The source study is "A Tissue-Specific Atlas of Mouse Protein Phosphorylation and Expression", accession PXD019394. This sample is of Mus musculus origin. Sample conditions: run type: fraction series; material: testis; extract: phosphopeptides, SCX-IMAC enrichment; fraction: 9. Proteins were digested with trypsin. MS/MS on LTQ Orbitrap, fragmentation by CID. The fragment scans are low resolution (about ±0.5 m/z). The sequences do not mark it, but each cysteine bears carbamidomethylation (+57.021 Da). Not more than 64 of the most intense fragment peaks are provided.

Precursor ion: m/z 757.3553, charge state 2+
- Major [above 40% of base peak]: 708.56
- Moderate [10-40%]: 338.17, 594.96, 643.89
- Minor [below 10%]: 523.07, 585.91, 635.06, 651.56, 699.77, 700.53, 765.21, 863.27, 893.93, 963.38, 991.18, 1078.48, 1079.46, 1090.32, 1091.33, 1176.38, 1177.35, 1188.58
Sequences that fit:
#1 LNPVVKNES(+79.97)DYR - confident, 99%
Mods: phosphorylation on S9 | Chemical formula: C62H101N18O24P | Bonds covered: 3 of 11 | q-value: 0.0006 | From protein: Centrosomal protein of 72 kDa (Cep72, Q9D3R3) | Protein's organism: Mus musculus
Annotation:
- 708.56: precursor-H3PO4^2
- 643.89: y10^2
- 338.17: y2
- 594.96: y10-H3PO4^2 or y9^2
- 1078.48: b10-H3PO4
- 1176.38: b10
- 1177.35: b10 M+1
- 991.18: y7
- 963.38: b9-H3PO4
- 1079.46: b10-H3PO4 M+1
- 1188.58: y10-H3PO4
- 765.21: y6-H3PO4
- 1091.33: y9-H3PO4